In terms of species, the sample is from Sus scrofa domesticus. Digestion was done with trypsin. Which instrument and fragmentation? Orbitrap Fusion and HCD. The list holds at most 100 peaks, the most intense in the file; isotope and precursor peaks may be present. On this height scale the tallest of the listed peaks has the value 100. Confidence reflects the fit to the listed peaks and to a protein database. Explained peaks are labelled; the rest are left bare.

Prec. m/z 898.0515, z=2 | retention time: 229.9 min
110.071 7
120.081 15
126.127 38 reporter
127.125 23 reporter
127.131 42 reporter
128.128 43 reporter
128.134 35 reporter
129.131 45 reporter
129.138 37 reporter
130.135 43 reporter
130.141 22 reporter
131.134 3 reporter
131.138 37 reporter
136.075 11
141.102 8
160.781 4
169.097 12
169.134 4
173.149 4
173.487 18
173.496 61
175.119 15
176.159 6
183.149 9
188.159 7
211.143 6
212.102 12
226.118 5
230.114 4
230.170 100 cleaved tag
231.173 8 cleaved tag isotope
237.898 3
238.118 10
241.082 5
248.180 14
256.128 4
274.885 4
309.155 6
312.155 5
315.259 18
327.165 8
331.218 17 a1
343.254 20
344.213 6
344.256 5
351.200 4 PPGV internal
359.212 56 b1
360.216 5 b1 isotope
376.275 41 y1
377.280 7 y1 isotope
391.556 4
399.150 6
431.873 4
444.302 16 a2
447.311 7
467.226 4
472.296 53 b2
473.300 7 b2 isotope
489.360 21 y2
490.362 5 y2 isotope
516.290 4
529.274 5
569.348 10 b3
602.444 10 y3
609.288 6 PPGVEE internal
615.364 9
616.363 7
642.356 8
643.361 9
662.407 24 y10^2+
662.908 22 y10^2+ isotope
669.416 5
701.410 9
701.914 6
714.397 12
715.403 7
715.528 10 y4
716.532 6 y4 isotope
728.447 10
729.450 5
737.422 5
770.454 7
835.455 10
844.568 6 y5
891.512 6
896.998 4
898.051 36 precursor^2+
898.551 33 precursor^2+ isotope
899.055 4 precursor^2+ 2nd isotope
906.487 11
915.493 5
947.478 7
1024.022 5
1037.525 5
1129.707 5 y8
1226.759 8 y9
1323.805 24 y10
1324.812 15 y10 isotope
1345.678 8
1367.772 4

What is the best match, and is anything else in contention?
1. [+229.1629]-ELPPGVEELLLK[+229.1629] (prob. 99%)

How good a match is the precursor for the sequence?
Theoretical m/z = 898.0527, thus error = -1.3 ppm.

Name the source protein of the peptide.
Major vault protein (MVP, A0A4X1TW99), residues 418 to 429 (not unique: other genes encoding it, 5).

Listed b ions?
b1, b2 and b3.

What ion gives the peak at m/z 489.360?
Peak at m/z 489.360, assigned y2: the last 2 residues (LK), charge 1+.